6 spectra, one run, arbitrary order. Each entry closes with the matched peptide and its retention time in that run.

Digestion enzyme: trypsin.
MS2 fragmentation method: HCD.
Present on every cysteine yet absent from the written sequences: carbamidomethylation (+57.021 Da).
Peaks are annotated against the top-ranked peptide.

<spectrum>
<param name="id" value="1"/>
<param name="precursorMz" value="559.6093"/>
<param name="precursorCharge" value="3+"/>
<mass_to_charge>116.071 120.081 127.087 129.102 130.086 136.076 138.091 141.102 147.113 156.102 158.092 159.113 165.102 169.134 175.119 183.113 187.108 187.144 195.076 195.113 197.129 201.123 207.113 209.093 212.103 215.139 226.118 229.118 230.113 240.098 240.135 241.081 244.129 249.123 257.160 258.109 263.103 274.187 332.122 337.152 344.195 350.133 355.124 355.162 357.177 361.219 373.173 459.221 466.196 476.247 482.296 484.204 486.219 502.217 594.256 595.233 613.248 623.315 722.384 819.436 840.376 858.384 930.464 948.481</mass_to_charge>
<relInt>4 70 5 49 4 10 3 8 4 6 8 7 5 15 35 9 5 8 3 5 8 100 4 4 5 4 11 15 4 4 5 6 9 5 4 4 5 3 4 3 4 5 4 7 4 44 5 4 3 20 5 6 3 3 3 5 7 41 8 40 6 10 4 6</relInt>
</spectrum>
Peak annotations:
mz,ion
120.081,F immonium
158.092,y1-NH3
159.113,internal-SV-CO
169.134,internal-PV-CO
175.119,y1
187.108,internal-SV
197.129,internal-PV
201.123,a2
229.118,b2
230.113,y4-NH3 2+
240.098,internal-QE-H2O
244.129,internal-DK
257.160,y2-NH3
258.109,internal-QE
263.103,internal-FD
274.187,y2
332.122,internal-FDS-H2O
344.195,y3-NH3
350.133,internal-FDS
355.162,internal-EDK-H2O
357.177,b3
361.219,y3
373.173,internal-EDK
459.221,y4-NH3
476.247,y4
486.219,b4
502.217,internal-EDKE
623.315,y5
722.384,y6
819.436,y7
840.376,b7-H2O
858.384,b7
930.464,y8-H2O
948.481,y8
Suggested sequence: DLQEDKEPVFDSVR
Certainty: firm, 99%
Recorded at 32.5 min

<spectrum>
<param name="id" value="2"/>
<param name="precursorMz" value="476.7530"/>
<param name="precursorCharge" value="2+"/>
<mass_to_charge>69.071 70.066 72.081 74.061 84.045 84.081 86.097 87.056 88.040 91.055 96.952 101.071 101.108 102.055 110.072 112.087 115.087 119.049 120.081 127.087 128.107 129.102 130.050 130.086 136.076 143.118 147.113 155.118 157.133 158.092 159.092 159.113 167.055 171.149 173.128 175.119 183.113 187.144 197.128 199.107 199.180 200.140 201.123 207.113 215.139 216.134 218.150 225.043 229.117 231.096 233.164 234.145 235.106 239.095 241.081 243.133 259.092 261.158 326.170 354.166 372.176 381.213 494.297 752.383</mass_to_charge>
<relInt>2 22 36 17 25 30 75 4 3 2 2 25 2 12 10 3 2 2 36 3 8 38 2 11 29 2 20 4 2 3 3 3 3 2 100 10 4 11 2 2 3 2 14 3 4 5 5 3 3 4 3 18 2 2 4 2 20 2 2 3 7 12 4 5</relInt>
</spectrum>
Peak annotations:
mz,ion
72.081,V immonium
74.061,a1
84.045,E-H2O immonium
84.081,K-NH3 immonium
86.097,L/I immonium
101.108,K immonium
102.055,E immonium
120.081,F immonium
129.102,y1-H2O
130.086,y1-NH3
147.113,y1
173.128,a2
183.113,b2-H2O
201.123,b2
207.113,internal-FS-CO
215.139,internal-EI-CO
216.134,y2-H2O
229.117,internal-VE
231.096,internal-EE-CO
233.164,internal-IF-CO
234.145,y2
235.106,internal-FS
241.081,internal-EE-H2O
243.133,internal-EI
259.092,internal-EE
261.158,internal-IF
354.166,internal-EEI-H2O
372.176,internal-EEI
381.213,y3
494.297,y4
752.383,y6
Suggested sequence: TVEEIFSK
Certainty: firm, 98%
Recorded at 26.1 min

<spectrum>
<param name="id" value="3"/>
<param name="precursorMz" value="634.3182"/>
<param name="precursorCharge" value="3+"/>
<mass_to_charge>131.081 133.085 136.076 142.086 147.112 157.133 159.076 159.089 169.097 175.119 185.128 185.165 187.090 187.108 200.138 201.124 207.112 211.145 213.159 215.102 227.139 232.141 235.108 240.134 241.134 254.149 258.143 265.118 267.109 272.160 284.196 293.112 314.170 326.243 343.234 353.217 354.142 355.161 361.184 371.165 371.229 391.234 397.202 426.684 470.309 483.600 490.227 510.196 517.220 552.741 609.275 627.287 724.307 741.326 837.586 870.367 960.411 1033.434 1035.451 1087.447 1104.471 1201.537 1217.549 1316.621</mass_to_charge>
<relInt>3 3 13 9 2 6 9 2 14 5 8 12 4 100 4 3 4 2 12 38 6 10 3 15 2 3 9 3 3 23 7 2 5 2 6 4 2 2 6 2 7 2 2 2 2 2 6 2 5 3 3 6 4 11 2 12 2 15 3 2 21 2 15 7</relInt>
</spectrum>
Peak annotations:
mz,ion
131.081,internal-SA-CO
136.076,Y immonium
157.133,internal-AL-CO
159.076,internal-SA
175.119,y1
185.128,internal-AL
185.165,internal-LV-CO
187.108,a2
207.112,internal-AY-CO
213.159,internal-LV
215.102,b2
232.141,y2
235.108,internal-AY
240.134,internal-VSA-H2O
254.149,internal-SAL-H2O
258.143,internal-VSA
265.118,internal-YE-CO
267.109,internal-HE
272.160,internal-SAL
284.196,internal-ALV
293.112,internal-YE
314.170,b3
326.243,internal-LVL
361.184,y3
371.165,y6 2+
371.229,internal-VSAL
426.684,y7-H2O 2+
490.227,y4
510.196,internal-ENHE
517.220,y8 2+
552.741,y9 2+
609.275,y10 2+
627.287,y5
724.307,y6-NH3
741.326,y6
870.367,y7
1033.434,y8
1087.447,y9-NH3
1104.471,y9
1217.549,y10
1316.621,y11
Suggested sequence: DVVSALVLAYENHEEGR
Certainty: firm, 99%
Recorded at 66.0 min

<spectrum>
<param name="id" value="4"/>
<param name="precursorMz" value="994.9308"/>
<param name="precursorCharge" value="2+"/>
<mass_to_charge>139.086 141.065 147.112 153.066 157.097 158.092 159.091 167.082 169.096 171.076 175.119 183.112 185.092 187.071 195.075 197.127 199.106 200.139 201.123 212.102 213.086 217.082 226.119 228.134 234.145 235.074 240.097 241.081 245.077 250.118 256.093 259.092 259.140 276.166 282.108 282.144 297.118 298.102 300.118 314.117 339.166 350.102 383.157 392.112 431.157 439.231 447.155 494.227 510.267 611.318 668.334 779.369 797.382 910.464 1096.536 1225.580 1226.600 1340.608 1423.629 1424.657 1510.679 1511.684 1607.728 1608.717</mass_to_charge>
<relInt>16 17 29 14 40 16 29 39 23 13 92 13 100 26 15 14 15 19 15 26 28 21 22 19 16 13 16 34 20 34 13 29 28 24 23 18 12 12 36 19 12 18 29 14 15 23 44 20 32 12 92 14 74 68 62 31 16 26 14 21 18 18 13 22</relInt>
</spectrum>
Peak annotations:
mz,ion
158.092,y1-NH3
159.091,W immonium
175.119,y1
185.092,b2-H2O
187.071,internal-EG
213.086,internal-DP
217.082,internal-TD
235.074,internal-SM(+15.99)
245.077,internal-DE
259.140,y2-NH3
276.166,y2
300.118,b3-H2O
350.102,internal-SM(+15.99)D
392.112,internal-M(+15.99)DE
431.157,internal-DEW
439.231,y3
447.155,internal-DPSM(+15.99)
510.267,y4
611.318,y5
668.334,y6
779.369,y7-H2O
797.382,y7
910.464,y8
1096.536,y9
1225.580,y10
1340.608,y11
1510.679,y13-CH4SO
1511.684,y13-CH4SO 13C
1607.728,y14-CH4SO
Suggested sequence: TTDPSM(+15.99)DEWLEGTAYTR
Certainty: firm, 99%
Recorded at 46.1 min

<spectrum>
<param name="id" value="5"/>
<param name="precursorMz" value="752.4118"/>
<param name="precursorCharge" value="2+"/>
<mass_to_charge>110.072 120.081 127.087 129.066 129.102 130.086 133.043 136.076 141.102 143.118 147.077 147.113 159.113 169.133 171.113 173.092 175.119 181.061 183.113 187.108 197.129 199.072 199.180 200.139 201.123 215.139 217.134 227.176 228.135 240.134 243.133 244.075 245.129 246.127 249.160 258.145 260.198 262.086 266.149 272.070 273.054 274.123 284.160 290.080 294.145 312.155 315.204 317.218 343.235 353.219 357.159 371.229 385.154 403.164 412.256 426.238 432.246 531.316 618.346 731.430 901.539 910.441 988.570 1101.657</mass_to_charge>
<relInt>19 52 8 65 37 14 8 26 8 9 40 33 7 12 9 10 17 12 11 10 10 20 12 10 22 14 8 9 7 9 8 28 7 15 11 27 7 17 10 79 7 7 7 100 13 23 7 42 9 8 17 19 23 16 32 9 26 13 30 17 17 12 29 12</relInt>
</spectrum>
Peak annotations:
mz,ion
129.102,y1-H2O
130.086,y1-NH3
133.043,C(cam) immonium
147.113,y1
240.134,internal-LSG-H2O
258.145,internal-LSG
260.198,y2
262.086,a2
272.070,b2-H2O
290.080,b2
317.218,y3
371.229,internal-ILSG
385.154,b3-H2O
403.164,b3
432.246,y4
531.316,y5
618.346,y6
731.430,y7
901.539,y9
988.570,y10
1101.657,y11
Suggested sequence: ECILSGLLSVDGLK
Certainty: firm, 99%
Recorded at 65.8 min

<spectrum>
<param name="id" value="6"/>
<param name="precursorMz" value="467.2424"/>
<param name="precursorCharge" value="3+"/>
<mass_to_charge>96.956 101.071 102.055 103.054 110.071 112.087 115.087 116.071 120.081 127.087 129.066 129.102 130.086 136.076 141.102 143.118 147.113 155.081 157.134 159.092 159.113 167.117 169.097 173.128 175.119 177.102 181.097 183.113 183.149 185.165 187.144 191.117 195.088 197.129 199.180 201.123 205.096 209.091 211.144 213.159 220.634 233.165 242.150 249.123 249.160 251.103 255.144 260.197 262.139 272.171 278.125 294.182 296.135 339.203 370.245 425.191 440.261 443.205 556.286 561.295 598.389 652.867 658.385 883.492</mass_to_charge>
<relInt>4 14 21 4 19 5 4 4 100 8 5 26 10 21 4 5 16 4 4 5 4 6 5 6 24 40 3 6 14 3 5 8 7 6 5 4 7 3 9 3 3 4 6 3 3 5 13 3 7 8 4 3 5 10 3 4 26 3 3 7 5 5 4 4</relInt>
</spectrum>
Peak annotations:
mz,ion
101.071,Q immonium
102.055,E immonium
110.071,H immonium
112.087,R-NH3 immonium
120.081,F immonium
175.119,y1
195.088,b2
220.634,y4 2+
255.144,y2-NH3
272.171,y2
278.125,b3-H2O
296.135,b3
425.191,b4-H2O
440.261,y4
443.205,b4
556.286,b5
Suggested sequence: GHTFIQFEPAPR
Certainty: firm, 99%
Recorded at 31.9 min